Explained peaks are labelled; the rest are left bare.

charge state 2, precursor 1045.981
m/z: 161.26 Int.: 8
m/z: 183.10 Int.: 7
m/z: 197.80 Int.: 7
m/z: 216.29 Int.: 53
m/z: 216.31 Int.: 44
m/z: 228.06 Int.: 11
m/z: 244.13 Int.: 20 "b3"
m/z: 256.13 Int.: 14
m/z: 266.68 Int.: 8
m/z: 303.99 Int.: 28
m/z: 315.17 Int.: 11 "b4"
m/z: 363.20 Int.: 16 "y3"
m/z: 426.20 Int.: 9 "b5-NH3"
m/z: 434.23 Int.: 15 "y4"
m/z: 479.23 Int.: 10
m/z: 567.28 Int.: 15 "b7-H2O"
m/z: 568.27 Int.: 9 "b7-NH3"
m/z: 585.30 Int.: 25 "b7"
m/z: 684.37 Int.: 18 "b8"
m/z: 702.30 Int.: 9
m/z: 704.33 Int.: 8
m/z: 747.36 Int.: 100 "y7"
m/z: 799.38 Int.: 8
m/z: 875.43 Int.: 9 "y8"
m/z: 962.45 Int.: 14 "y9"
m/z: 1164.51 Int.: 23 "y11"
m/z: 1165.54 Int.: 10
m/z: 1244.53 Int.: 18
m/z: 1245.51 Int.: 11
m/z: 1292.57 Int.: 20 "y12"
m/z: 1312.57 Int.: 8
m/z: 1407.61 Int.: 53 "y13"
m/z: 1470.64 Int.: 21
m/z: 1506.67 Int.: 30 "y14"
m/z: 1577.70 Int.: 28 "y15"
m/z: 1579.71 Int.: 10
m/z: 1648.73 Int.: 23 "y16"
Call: SGVAQAAVDQSDSQPSEASTR - 99%
Modified residues: none
Intensity explained: 60%
Bond coverage: 13 of 20
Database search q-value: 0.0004
Organism: Bos taurus
Termini: one end was not made by the enzyme

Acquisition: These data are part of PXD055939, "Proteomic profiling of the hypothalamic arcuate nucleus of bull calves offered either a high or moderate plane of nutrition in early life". The sample was taken from Bos taurus. Experimental condition: material: hypothalamic arcuate nucleus. Proteolytic enzyme: trypsin. Peptides were fragmented with HCD and the spectra were recorded on Q Exactive HF.